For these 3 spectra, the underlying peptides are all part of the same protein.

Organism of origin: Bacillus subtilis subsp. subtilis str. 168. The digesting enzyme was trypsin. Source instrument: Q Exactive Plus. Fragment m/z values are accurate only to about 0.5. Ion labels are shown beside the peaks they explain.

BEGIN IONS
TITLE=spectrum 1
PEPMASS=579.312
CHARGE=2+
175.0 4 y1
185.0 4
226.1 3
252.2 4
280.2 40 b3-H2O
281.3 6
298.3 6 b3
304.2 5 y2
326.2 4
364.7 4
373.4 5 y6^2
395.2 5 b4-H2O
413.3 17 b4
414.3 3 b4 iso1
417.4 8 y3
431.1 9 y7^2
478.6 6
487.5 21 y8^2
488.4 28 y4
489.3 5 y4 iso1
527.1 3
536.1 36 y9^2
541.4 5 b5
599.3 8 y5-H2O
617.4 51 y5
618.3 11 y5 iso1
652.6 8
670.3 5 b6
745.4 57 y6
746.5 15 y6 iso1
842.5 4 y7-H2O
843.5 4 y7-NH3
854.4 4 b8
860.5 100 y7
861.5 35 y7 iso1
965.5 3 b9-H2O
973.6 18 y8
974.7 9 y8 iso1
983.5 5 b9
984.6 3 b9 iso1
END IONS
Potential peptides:
* SPIDKEALER: 99%

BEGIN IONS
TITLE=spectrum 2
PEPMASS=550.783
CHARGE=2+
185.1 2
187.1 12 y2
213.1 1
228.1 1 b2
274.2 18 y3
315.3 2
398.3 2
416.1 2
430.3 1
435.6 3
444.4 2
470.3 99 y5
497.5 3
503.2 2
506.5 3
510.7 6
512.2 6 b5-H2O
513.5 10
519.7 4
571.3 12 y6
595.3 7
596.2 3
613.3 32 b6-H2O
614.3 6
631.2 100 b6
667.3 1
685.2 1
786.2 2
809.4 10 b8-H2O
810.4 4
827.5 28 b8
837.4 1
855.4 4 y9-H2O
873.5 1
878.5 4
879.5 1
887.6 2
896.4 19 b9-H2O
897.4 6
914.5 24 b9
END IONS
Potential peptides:
* VQSTNTPVSPA: 99%

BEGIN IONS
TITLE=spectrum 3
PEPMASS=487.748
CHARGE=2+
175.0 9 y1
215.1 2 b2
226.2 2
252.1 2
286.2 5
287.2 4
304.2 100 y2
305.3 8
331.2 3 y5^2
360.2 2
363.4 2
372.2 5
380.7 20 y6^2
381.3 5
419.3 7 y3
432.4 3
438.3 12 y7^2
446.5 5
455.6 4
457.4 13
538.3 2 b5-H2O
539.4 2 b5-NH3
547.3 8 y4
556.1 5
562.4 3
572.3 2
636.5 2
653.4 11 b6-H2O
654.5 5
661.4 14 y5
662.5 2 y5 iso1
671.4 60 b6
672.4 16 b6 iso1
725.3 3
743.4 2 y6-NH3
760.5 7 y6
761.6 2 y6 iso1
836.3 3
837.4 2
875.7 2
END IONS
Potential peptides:
* VDVNKDER: 99%

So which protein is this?
Ribonuclease R (rnr, O32231).

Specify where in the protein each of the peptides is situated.
SPIDKEALER (298-307), VDVNKDER (694-701), VQSTNTPVSPA (736-746).

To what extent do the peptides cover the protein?
The coverage comes to 29 of 779 residues, or 4%.